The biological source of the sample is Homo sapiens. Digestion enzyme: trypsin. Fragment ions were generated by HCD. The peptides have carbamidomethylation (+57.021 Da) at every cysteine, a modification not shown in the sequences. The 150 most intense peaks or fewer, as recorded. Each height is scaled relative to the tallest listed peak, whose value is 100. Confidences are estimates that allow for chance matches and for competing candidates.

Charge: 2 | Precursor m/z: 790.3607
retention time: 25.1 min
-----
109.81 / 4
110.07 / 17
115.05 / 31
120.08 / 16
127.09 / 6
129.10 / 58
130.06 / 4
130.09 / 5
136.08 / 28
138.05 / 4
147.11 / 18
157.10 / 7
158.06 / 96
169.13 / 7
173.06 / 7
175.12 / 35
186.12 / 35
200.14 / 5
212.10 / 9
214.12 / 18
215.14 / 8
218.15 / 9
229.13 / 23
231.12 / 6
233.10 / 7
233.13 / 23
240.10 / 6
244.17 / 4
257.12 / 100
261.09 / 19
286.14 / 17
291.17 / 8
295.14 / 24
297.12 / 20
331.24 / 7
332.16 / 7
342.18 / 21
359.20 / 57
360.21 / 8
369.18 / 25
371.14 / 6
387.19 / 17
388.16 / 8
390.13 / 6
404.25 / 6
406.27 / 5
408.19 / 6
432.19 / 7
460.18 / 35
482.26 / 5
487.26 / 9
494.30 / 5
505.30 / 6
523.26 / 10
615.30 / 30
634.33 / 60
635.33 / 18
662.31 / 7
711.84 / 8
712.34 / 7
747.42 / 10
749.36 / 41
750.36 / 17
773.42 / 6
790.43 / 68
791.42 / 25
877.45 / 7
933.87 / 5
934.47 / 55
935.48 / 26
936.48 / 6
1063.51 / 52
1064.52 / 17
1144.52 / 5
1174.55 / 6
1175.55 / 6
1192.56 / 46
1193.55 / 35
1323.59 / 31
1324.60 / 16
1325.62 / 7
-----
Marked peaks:
257.12  b2+
158.06  b1+
634.33  y5+
359.20  y3+
934.47  y8+
1063.51  y9+
1192.56  y10+
749.36  y6+
186.12  internal-GK
1193.55  y10+ M+1
175.12  y1+
1323.59  y11+
935.48  y8+ M+1
229.13  a2+
342.18  y3-NH3+
261.09  internal-ME
635.33  y5+ M+1
1064.52  y9+ M+1
750.36  y6+ M+1
1324.60  y11+ M+1
120.08  imm. F
487.26  y4+
360.21  y3+ M+1
388.16  b3+
711.84  y12++
877.45  y7+
662.31  y11++
712.34  y12++ M+1
233.10  internal-ME-CO
371.14  b3-NH3+
390.13  internal-MEE
231.12  internal-VM
936.48  y8+ M+2
240.10  b2-NH3+
1175.55  y10-H2O+ M+1
1174.55  y10-H2O+
130.06  a1+
Interpretation: [+43.0058]-NVMEEGKDFQPSR
Assignment confidence: 99%
Modified residues: carbamylation on the N-terminus
Calculated monoisotopic mass: 1578.7097 Da
Error: -1.8 ppm
Explained intensity: 59%
Bonds covered: 11 of 12
Protein: Coatomer subunit beta' (COPB2, P35606)
Protein's organism: Homo sapiens
Neutral mass: 1578.707 Da